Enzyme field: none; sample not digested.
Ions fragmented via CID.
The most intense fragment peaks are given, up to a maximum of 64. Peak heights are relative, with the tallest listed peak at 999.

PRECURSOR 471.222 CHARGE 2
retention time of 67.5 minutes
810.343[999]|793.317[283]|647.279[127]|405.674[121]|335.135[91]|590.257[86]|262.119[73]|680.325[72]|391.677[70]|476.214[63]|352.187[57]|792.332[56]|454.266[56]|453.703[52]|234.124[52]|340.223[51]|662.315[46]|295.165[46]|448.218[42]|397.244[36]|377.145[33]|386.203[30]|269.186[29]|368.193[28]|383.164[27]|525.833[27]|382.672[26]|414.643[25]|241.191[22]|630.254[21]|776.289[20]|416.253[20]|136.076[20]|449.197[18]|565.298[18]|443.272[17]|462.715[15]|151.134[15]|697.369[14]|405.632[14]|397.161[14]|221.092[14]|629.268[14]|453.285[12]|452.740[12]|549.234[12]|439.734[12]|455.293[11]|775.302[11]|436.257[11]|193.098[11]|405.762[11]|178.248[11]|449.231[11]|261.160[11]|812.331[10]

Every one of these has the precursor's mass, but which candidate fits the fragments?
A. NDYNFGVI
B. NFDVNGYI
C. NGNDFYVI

It's B: NFDVNGYI.

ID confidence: 99%
Peak labels: 810.343 = b7, 793.317 = b7-NH3, 647.279 = b6, 335.135 = internal NGY, 590.257 = b5, 262.119 = b2, 680.325 = y6, 476.214 = b4, 352.187 = y3, 792.332 = b7-H2O, 234.124 = a2, 662.315 = y6-H2O, 295.165 = y2, 448.218 = y4-H2O, 377.145 = b3, 630.254 = b6-NH3, 136.076 = Imm-Y, 565.298 = y5, 221.092 = internal GY, 629.268 = b6-H2O, 193.098 = internal GY-CO